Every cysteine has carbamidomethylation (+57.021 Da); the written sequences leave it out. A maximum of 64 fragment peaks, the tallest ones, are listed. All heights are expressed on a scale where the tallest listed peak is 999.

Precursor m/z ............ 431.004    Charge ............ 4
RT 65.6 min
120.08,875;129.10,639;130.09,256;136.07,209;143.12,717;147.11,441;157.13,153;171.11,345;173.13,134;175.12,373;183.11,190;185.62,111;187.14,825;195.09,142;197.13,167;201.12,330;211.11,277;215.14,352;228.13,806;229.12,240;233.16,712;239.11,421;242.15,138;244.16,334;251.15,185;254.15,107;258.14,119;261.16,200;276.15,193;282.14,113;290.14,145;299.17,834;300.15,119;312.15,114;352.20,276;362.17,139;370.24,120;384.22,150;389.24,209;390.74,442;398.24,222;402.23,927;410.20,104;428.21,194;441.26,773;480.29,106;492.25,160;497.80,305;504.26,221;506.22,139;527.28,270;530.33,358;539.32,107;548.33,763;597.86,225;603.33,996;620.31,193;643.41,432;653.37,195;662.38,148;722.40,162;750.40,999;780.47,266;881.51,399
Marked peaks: {"147.11": "y1 +K", "402.23": "y4 +PGT", "530.33": "y5 +K", "643.41": "y6 +L", "780.47": "y7 +H", "390.74": "y7++", "881.51": "y8 +T", "441.26": "y8++", "497.80": "y9++ +I", "548.33": "y10++ +T", "597.86": "y11++ +V", "662.38": "y12++ +E", "228.13": "b2 +VQ", "299.17": "b3 +A", "398.24": "b4 +V", "527.28": "b5 +E", "129.10": "y1-H2O", "130.09": "y1-NH3", "384.22": "y4-H2O", "539.32": "y10-H2O++", "653.37": "y12-H2O++", "211.11": "b2-NH3", "282.14": "b3-NH3", "370.24": "a4", "143.12": "int AV-CO", "171.11": "int AV", "173.13": "int VT-CO", "183.11": "int VT-H2O", "187.14": "int TI-CO", "197.13": "int TI-H2O", "201.12": "int VT", "215.14": "int TI", "229.12": "int VE", "239.11": "int TH", "251.15": "int HL", "300.15": "int AVE", "352.20": "int ITH", "428.21": "int QAVE", "480.29": "int THLK"}
Best match: VQAVEVTITHLKPGTK
Probability: 99%
Formula: C77H133N21O23
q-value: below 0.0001
Source protein: Calcium regulated heat stable protein 1 (carhsp1, A0A671XST8)
Residues: 136-151
Measured neutral mass: 1719.987 Da

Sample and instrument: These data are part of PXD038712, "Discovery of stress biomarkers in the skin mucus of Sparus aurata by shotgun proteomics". Sampled organism(s): Sparus aurata. Experimental condition: material: skin mucus; treatment: hypoxia. The proteins were cleaved with trypsin. The mass spectrometer was Q Exactive.